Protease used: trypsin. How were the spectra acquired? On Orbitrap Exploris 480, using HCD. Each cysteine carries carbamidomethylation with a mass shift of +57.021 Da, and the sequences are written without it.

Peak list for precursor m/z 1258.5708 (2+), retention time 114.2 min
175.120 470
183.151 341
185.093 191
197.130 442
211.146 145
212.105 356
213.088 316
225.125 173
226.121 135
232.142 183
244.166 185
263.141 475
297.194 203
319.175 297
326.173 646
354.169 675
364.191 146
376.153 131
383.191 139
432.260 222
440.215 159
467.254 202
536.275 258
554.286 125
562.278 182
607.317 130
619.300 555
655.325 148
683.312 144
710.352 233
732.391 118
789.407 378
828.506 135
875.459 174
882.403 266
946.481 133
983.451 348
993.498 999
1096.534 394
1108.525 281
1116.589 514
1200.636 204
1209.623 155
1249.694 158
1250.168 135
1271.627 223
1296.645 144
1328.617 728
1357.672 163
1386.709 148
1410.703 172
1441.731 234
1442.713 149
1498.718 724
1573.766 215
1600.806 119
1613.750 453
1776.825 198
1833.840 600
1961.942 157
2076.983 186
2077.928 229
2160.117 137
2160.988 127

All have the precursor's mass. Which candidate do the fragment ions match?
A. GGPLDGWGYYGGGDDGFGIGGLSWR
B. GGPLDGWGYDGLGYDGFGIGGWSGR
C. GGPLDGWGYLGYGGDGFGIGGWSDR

B
How many b and y ions does each candidate match? 7 for A, 16 for B and 7 for C.

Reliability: 0.99
Interpreted peaks: 175.12 [y1] | 232.14 [y2] | 319.18 [y3] | 562.28 [y5] | 619.30 [y6] | 732.39 [y7] | 789.41 [y8] | 993.50 [y10] | 1108.53 [y11] | 1328.62 [y13] | 1498.72 [y15] | 1613.75 [y16] | 1776.83 [y17] | 1833.84 [y18] | 212.11 [b3] | 440.22 [b5] | 326.17 [PLD internal]